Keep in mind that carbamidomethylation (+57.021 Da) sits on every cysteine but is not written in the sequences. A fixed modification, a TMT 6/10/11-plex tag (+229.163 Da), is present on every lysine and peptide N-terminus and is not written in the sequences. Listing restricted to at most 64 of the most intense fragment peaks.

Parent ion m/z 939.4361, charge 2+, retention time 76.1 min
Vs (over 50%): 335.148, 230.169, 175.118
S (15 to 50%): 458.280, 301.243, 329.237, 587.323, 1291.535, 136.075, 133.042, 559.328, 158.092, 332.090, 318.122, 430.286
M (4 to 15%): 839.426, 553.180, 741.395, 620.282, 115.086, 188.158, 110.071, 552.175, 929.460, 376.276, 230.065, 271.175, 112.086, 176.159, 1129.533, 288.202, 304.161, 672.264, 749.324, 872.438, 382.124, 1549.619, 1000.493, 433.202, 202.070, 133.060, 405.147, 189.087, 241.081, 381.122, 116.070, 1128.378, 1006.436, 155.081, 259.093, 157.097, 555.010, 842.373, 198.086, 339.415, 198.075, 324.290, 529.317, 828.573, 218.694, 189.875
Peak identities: y1 (175.118), y2 (335.148), y5 (620.282), y6 (749.324), y12 (1291.535), y14 (1549.619), b1 (329.237), b2 (458.280), b3 (587.323), b5 (741.395), b6 (872.438), b7 (929.460), b8 (1000.493), b9 (1129.533), y1-NH3 (158.092), y2-NH3 (318.122), a1 (301.243), a2 (430.286), a3 (559.328), int(PG) (155.081), int(EE-H2O) (241.081), int(EE) (259.093), imm R-NH3 (112.086), imm C(cam) (133.042), tag ion (230.169)
Possible peptides:
- VEEPGMGAEEAVDCR - 99%
Modified residues: only the fixed ones
Formula: C73[13C]4H125N20[15N]O29S2
Calculated monoisotopic mass: 1876.8498 Da
Explained intensity: 67%
Backbone bonds with an ion: 11 of 14
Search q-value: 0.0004
From protein: Neurogenic locus notch homolog protein 3 (NOTCH3, Q9UM47)
Location: 1734-1748
Precursor neutral mass: 1876.858 Da

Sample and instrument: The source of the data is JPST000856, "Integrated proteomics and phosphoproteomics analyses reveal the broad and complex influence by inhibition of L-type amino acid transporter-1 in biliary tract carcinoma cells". The sample analysed here came from Homo sapiens. The sample: strain: KKU-100; material: biliary tract cancer cells; extract: whole proteome. The proteins were cleaved with trypsin. Spectra from Q Exactive.